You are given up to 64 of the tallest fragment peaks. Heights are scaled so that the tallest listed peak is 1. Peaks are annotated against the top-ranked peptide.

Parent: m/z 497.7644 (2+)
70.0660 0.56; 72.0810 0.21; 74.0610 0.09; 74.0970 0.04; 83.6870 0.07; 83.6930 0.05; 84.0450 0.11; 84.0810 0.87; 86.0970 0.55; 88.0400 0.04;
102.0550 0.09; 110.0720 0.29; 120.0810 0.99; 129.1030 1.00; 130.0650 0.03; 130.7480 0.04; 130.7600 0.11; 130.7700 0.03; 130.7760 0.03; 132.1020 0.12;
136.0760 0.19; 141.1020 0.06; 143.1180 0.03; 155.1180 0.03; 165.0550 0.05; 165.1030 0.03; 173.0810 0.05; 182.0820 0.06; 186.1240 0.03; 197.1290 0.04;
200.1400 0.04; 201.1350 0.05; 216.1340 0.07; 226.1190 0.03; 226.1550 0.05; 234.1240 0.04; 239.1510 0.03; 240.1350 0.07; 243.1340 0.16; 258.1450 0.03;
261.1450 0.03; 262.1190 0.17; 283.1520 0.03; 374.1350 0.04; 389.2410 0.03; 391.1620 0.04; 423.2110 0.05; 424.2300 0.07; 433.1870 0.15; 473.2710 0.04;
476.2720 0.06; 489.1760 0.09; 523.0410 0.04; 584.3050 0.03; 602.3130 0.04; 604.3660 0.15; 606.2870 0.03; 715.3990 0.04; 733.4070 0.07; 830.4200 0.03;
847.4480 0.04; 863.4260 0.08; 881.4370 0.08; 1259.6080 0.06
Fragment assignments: 132.1020 y1 +L, 261.1450 y2 +E, 389.2410 y3 +K, 476.2720 y4 +S, 604.3660 y5 +K, 733.4070 y6 +E, 847.4480 y7 +N, 424.2300 y7²⁺, 262.1190 b2 +FN, 391.1620 b3 +E, 606.2870 b5 +KS, 863.4260 b7 +KE, 243.1340 y2-H2O, 715.3990 y6-H2O, 830.4200 y7-NH3, 374.1350 b3-NH3, 423.2110 b7-H2O²⁺, 234.1240 a2, 473.2710 EKSK internal, 84.0450 immonium E-H2O, 84.0810 immonium K-NH3, 86.0970 immonium L/I, 102.0550 immonium E, 120.0810 immonium F
Interpretation: FNEKSKEL
How sure: 99%
Other possibilities: nothing close
Mods: none; Formula: C44H71N11O15; Precursor mass error: +1.1 ppm; Share of listed intensity explained: 49%; Bond coverage: 7 of 7; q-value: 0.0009; Taxon: Homo sapiens; Residues whose order the peaks leave open: none

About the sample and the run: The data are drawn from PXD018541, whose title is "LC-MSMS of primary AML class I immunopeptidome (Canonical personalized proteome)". Source organism: Homo sapiens. Sample details: material: leukemic blasts; clinical group: acute myeloid leukemia; extract: MHC class I peptides. The workflow contained no protease digestion step. Analysis was carried out on Q Exactive HF.